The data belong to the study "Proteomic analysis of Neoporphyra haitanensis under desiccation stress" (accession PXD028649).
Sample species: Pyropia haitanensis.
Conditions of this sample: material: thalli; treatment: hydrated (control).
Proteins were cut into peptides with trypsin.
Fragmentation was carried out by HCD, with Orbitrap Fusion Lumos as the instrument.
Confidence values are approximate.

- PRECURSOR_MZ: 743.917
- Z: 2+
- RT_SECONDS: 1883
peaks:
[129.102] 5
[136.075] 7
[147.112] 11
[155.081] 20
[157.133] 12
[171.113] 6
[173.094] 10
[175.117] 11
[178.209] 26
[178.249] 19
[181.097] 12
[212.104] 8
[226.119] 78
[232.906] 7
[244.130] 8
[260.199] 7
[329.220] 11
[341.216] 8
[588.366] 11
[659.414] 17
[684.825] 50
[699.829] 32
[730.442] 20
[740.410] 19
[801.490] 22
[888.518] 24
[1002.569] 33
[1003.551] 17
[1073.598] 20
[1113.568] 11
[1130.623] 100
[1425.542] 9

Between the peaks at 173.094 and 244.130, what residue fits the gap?
Taking the difference yields 71.036, in agreement with alanine (A), residue mass 71.037.

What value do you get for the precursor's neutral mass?
1485.819 Da. Working: subtract the proton mass 1.00728 from the m/z, then multiply by 2.

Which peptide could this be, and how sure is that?
1) ATAIGANSAAAQSILK	0.99

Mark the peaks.
129.10 y1-H2O+ | 147.11 y1+ | 155.08 b2-H2O+ | 171.11 int(IG) | 173.09 b2+ | 226.12 b3-H2O+ | 244.13 b3+ | 260.20 y2+ | 588.37 y5+ | 659.41 y6+ | 730.44 y7+ | 801.49 y8+ | 888.52 y9+ | 1002.57 y10+ | 1073.60 y11+ | 1130.62 y12+

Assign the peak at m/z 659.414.
m/z 659.414 is assigned as y6+, that is, the last 6 residues (AQSILK), charge 1+.

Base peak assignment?
m/z 1130.623 represents y12+, namely the last 12 residues (GANSAAAQSILK), charge 1+.

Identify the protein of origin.
Uncharacterized protein (I4F81_004025, A0ACC3BVE1, Pyropia yezoensis), residues 187 to 202; the same sequence is also encoded elsewhere (other genes: 1).

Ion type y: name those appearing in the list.
y1, y2, y5, y6, y7, y8, y9, y10, y11 and y12.